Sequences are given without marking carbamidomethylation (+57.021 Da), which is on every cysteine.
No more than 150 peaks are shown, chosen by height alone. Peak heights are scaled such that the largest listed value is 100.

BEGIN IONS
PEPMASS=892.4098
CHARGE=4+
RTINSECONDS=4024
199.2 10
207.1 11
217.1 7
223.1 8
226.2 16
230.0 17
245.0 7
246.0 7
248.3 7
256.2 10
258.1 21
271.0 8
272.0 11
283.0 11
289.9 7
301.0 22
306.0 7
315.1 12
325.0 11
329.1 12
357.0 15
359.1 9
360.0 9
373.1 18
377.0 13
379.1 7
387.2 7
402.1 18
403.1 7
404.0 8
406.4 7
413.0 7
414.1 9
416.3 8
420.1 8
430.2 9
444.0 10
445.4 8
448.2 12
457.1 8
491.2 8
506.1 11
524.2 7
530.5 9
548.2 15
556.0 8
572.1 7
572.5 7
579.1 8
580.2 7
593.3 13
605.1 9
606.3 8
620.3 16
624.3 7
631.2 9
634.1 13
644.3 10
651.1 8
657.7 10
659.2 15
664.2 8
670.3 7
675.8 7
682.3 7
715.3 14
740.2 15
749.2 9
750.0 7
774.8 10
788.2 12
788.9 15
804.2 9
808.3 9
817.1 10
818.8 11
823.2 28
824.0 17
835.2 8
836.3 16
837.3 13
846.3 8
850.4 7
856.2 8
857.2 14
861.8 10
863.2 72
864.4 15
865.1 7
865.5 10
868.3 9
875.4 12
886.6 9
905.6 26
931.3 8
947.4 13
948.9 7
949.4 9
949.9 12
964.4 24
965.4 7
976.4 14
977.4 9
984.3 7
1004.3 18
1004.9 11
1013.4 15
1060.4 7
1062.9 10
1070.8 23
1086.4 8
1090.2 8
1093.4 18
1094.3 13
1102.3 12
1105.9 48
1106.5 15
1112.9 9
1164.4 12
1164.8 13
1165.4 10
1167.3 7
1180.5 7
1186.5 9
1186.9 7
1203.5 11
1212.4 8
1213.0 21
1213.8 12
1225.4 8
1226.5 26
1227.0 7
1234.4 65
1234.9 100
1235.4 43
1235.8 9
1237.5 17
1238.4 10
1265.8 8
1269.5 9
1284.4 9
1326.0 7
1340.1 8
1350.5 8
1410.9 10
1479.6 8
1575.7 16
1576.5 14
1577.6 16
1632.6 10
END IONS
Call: AAASFFSASCVPCADQSSFPKLCQLCAGKGTDK (confidence 99%)
PTMs: only the fixed ones | Matched intensity: 21% | Bonds covered: 15 of 32 | Stretches of unproven order: A1-S4, F6-S7, A8-V11, P12-C13, A14-Q16, S18-F19, P20-K21, C23-Q24, C26-A27, G30-K33
Peaks accounted for: y2-NH3 at 245.0 | b4-H2O at 283.0 | b4 at 301.0 | y4 at 420.1 | b5-H2O at 430.2 | b5 at 448.2 | y5 at 548.2 | y6 at 605.1 | b7-H2O at 664.2 | b7 at 682.3 | y8 at 836.3 | y16 2+ at 905.6 | y9-H2O at 931.3 | y17 2+ at 948.9 | y9 at 949.4 | y10-NH3 at 1060.4 | y20 2+ at 1105.9 | y22 2+ at 1234.9 | y11 at 1237.5 | y11 13C at 1238.4 | y12 at 1350.5 | y14 at 1575.7 | y14 13C at 1576.5

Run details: Peptides were produced with trypsin as the protease. Fragmented by HCD. Expect fragment mass errors of up to 0.5 m/z.